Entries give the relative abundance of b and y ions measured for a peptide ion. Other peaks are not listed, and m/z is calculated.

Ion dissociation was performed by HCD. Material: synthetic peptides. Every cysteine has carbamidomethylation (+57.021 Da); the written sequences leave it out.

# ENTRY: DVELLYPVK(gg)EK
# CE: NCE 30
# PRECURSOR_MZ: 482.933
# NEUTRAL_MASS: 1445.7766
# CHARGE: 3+
147.113 (rel. 4) y1
215.103 (rel. 25) b2
276.155 (rel. 4) y2
344.145 (rel. 35) b3
357.711 (rel. 48) y5²⁺
457.229 (rel. 37) b4
518.293 (rel. 40) y3
570.313 (rel. 13) b5
586.322 (rel. 2) b9²⁺
617.362 (rel. 20) y4
714.414 (rel. 100) y5
733.377 (rel. 3) b6
877.478 (rel. 18) y6
990.562 (rel. 7) y7

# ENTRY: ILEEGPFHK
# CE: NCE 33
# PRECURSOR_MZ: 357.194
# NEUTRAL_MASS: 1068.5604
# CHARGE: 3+
147.113 (rel. 68) y1
227.175 (rel. 19) b2
264.650 (rel. 11) y4²⁺
284.172 (rel. 100) y2
293.161 (rel. 26) y5²⁺
431.240 (rel. 28) y3
528.293 (rel. 30) y4
585.314 (rel. 85) y5
714.357 (rel. 45) y6
843.400 (rel. 38) y7

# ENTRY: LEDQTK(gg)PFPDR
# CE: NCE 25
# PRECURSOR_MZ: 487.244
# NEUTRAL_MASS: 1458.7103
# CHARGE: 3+
175.119 (rel. 9) y1
194.103 (rel. 2) y3²⁺
243.134 (rel. 14) b2
290.146 (rel. 1) y2
316.164 (rel. 21) y5²⁺
358.161 (rel. 4) b3
387.199 (rel. 39) y3
415.206 (rel. 4) b6²⁺
437.233 (rel. 6) y6²⁺
486.219 (rel. 5) b4
534.267 (rel. 9) y4
587.267 (rel. 11) b5
609.299 (rel. 5) y9²⁺
631.320 (rel. 100) y5
673.820 (rel. 3) y10²⁺
829.405 (rel. 4) b6
873.458 (rel. 2) y6
974.505 (rel. 2) y7

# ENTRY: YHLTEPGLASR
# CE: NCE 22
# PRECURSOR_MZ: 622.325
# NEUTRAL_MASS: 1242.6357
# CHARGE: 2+
175.119 (rel. 5) y1
301.130 (rel. 100) b2
333.188 (rel. 2) y3
414.214 (rel. 49) b3
515.261 (rel. 7) b4
540.793 (rel. 37) y10²⁺
600.346 (rel. 49) y6
644.304 (rel. 29) b5
729.389 (rel. 15) y7
830.437 (rel. 60) y8
911.462 (rel. 2) b8
943.521 (rel. 98) y9
982.499 (rel. 2) b9

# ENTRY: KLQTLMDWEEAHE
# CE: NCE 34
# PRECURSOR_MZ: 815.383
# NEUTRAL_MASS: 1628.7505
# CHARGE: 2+
148.060 (rel. 2) y1
242.186 (rel. 14) b2
285.119 (rel. 100) y2
356.156 (rel. 33) y3
370.245 (rel. 16) b3
471.293 (rel. 6) b4
485.199 (rel. 20) y4
573.287 (rel. 1) b9²⁺
584.377 (rel. 10) b5
614.242 (rel. 12) y5
715.417 (rel. 5) b6
741.856 (rel. 5) b12²⁺
800.321 (rel. 20) y6
830.444 (rel. 10) b7
915.348 (rel. 14) y7
1016.523 (rel. 3) b8
1046.388 (rel. 16) y8
1145.566 (rel. 3) b9
1159.472 (rel. 8) y9
1260.520 (rel. 11) y10
1274.609 (rel. 3) b10
1345.646 (rel. 5) b11
1388.579 (rel. 2) y11

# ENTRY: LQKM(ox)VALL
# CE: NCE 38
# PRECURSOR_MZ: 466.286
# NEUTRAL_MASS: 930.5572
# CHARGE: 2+
132.102 (rel. 100) y1
242.150 (rel. 62) b2
245.186 (rel. 59) y2
259.144 (rel. 6) b4²⁺
308.678 (rel. 10) b5²⁺
344.197 (rel. 4) b6²⁺
370.245 (rel. 22) b3
517.280 (rel. 33) b4
616.349 (rel. 26) b5
687.386 (rel. 36) b6
690.422 (rel. 11) y6
800.470 (rel. 5) b7